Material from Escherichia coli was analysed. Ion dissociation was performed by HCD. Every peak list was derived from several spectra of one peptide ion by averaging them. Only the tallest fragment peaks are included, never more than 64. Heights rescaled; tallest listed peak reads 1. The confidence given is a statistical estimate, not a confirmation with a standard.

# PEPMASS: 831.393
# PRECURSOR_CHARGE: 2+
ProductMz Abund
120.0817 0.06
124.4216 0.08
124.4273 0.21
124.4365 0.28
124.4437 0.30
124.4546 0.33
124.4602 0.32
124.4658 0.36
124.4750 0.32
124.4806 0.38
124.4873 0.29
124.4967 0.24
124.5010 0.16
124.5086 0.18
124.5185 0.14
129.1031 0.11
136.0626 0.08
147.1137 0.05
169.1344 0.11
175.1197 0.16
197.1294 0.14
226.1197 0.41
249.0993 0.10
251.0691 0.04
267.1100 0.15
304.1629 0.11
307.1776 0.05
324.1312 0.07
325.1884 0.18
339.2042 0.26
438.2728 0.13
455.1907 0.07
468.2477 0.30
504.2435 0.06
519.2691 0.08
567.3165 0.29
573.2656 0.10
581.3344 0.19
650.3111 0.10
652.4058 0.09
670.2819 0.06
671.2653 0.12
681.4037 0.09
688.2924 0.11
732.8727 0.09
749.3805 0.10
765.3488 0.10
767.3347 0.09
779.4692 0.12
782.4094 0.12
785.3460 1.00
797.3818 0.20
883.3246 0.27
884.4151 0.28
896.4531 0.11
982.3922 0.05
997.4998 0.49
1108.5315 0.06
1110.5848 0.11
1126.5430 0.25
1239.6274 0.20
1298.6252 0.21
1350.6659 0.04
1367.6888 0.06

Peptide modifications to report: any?
Yes: deamidation on N9 and phosphorylation on S10.

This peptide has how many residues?
14 residues.

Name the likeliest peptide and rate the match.
VPQLEIVPN(deam)S(ph)AEER
Confidence in the match: very high, 99%
Next best: none

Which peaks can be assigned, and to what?
- 169.1344: a2
- 175.1197: y1
- 197.1294: b2
- 304.1629: y2
- 307.1776: b3-H2O
- 325.1884: b3
- 339.2042: int(PQL)
- 438.2728: b4
- 468.2477: int(PQLE)
- 504.2435: y4
- 567.3165: b5
- 573.2656: y5-H3PO4
- 581.3344: int(PQLEI)
- 688.2924: y6-H3PO4
- 732.8727: y13-H3PO4 2+
- 779.4692: b7
- 782.4094: p-H3PO4 2+
- 785.3460: y7-H3PO4
- 883.3246: y7
- 884.4151: y8-H3PO4
- 982.3922: y8
- 997.4998: y9-H3PO4
- 1126.5430: y10-H3PO4
- 1239.6274: y11-H3PO4
- 1367.6888: y12-H3PO4

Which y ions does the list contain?
y1, y2, y4, y7 and y8.